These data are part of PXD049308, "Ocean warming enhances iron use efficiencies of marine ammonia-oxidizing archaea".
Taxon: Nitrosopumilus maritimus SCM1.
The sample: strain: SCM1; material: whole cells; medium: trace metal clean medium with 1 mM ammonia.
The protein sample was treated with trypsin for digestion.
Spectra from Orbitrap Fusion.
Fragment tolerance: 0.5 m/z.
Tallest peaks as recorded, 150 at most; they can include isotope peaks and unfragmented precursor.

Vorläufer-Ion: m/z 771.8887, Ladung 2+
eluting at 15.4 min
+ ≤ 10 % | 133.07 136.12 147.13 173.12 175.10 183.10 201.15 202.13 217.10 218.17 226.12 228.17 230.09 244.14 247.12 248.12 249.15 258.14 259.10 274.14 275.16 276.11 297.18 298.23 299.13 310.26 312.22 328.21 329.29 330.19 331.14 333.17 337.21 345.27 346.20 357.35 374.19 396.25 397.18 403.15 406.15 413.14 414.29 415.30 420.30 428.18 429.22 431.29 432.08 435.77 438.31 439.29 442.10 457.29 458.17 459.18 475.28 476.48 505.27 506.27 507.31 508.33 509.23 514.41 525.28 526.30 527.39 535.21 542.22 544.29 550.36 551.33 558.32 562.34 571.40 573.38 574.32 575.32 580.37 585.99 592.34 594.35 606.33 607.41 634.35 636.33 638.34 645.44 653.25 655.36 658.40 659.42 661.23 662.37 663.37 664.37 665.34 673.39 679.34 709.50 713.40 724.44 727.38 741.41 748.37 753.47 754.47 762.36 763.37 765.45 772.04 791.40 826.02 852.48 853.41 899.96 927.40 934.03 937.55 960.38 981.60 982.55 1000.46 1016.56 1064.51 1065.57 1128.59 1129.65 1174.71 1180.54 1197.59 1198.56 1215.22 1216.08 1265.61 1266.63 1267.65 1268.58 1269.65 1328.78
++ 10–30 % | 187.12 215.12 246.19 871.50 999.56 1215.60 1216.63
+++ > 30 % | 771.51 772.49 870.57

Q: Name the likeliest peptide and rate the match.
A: DVISEEPQAVEQAK [99%]

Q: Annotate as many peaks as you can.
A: 147.13 = y1, 187.12 = a2, 201.15 = y2-NH3, 215.12 = b2, 218.17 = y2, 310.26 = b3-H2O, 328.21 = b3, 346.20 = y3, 397.18 = b4-H2O, 415.30 = b4, 435.77 = y8 2+, 457.29 = y4-H2O, 475.28 = y4, 476.48 = y4 isotope, 526.30 = b5-H2O, 527.39 = b5-H2O isotope, 544.29 = b5, 574.32 = y5, 575.32 = y5 isotope, 645.44 = y6, 655.36 = b6-H2O, 673.39 = b6, 852.48 = y8-H2O, 870.57 = y8, 871.50 = y8 isotope, 981.60 = y9-H2O, 999.56 = y9, 1000.46 = y9 isotope, 1128.59 = y10, 1129.65 = y10 isotope, 1180.54 = b11-NH3, 1215.60 = y11, 1328.78 = y12

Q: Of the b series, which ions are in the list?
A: b2, b3, b4, b5 and b6.